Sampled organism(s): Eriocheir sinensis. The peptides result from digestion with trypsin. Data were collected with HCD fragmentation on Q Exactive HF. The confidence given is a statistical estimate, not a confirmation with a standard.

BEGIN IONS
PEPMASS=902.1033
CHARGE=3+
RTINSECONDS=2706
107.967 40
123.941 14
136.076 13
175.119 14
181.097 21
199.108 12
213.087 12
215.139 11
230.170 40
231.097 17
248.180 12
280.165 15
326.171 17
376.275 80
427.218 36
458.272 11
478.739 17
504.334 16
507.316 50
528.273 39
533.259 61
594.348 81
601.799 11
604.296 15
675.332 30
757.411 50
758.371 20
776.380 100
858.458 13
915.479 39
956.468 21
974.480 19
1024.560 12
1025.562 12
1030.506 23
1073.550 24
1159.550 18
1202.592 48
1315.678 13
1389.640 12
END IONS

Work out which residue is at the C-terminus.
K, that is, lysine.

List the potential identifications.
[TMT6plex]-MGN[Deamidated]AATPTVEITEEDGTYSMK[TMT6plex] - 0.95

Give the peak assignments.
imm Y	136.08
internal TP-H2O	181.10
internal TP	199.11
internal TE-H2O	213.09
internal IT	215.14
tag ion	230.17
internal TE	231.10
y1	376.28
internal PTVE	427.22
y2	507.32
b3	533.26
y3	594.35
b4	604.30
b5	675.33
y4	757.41
b6-H2O	758.37
b6	776.38
y5	858.46
y6	915.48
b8-H2O	956.47
b8	974.48
y7	1030.51
b9	1073.55
y8	1159.55
b10	1202.59
b11	1315.68
y10	1389.64

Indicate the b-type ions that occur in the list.
b3, b4, b5, b6, b8, b9, b10 and b11.

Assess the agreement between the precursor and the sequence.
m/z calculated: 902.1081. Resulting error: -5.3 ppm.

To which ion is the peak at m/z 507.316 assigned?
The peak at m/z 507.316 comes from y2, that is, the last 2 residues (MK), charge 1+.

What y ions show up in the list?
y1, y2, y3, y4, y5, y6, y7, y8 and y10.